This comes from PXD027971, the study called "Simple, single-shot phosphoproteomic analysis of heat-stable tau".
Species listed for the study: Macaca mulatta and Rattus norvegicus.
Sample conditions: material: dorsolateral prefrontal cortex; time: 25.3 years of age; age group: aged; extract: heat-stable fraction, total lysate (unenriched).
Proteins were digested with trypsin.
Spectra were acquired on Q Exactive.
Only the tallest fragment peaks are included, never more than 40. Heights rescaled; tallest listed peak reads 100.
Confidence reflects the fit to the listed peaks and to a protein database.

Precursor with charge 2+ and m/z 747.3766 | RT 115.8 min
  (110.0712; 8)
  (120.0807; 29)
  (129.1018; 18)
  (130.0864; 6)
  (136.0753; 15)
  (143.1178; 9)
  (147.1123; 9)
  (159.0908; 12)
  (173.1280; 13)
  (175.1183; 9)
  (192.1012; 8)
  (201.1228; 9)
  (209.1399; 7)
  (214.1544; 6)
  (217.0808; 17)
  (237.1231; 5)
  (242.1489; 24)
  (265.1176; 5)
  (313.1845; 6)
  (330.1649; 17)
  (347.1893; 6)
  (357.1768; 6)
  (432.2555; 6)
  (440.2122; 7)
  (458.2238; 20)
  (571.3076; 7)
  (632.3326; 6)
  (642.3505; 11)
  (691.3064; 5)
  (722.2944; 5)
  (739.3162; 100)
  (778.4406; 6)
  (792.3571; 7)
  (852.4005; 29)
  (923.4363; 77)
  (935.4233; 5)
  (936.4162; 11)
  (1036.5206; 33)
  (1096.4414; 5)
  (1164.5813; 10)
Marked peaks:
175.1183: y1
739.3162: y7
852.4005: y8
923.4363: y9
1036.5206: y10
1164.5813: y11
217.0808: b2
330.1649: b3
458.2238: b4
571.3076: b5
722.2944: y7-17
440.2122: b4-18
214.1544: IQ-28 internal
242.1489: IQ internal
313.1845: QIA internal
357.1768: DIQ internal
136.0753: imm Y
Peptide call: TDIQIALPSGCYGR, secure
Elemental formula: C64H104N18O21S
Precursor mass error: +2.8 ppm
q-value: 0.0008
Residues the ladder does not order: T1-D2, P8-G13